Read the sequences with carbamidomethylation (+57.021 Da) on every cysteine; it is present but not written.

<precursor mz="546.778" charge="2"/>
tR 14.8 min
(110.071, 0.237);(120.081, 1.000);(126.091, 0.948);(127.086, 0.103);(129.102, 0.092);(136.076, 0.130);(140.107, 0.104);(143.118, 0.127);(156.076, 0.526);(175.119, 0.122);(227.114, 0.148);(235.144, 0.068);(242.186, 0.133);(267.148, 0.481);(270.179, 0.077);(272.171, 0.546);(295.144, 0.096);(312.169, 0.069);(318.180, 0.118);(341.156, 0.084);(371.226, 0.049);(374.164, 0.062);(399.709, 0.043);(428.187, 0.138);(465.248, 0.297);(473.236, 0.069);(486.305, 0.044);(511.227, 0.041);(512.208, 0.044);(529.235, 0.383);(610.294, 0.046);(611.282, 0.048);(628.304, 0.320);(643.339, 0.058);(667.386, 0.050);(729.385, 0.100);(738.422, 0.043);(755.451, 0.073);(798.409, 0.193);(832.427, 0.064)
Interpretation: FFK[Acetyl]VTSNAH
Confidence: high
Chemical formula: C51H73N13O14
Share of listed intensity explained: 76%
Bonds covered: 7 of 8
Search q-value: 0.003
Protein match: Succinate dehydrogenase flavoprotein subunit (dhsA, Q9KZ90)
Protein positions: 208-216
Neutral mass: 1091.541 Da
Specificity: one end was not made by the enzyme
Fragment ions: 120.081 immonium F; 126.091 immonium K(ac)-NH3; 156.076 y1; 267.148 a2; 529.235 y5; 628.304 y6; 465.248 b3; 110.071 immonium H; 798.409 y7; 227.114 y2; 428.187 y4; 242.186 internal-K[Acetyl]V-CO; 143.118 immonium K(ac); 318.180 internal-FK[Acetyl]; 295.144 b2; 341.156 y3; 270.179 internal-K[Acetyl]V; 374.164 internal-TSNA; 371.226 internal-K[Acetyl]VT; 611.282 y6-NH3; 610.294 y6-H2O; 512.208 y5-NH3; 399.709 y7(2+); 511.227 y5-H2O

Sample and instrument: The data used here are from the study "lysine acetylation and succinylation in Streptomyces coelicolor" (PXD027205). The specimen is from Streptomyces coelicolor. Sample conditions: strain: M145; material: mycelium cells; medium: TSB with 50 mM glucose; time: log phase, 2 days. Proteolysis: trypsin. Recorded with HCD fragmentation (instrument: Q Exactive HF-X).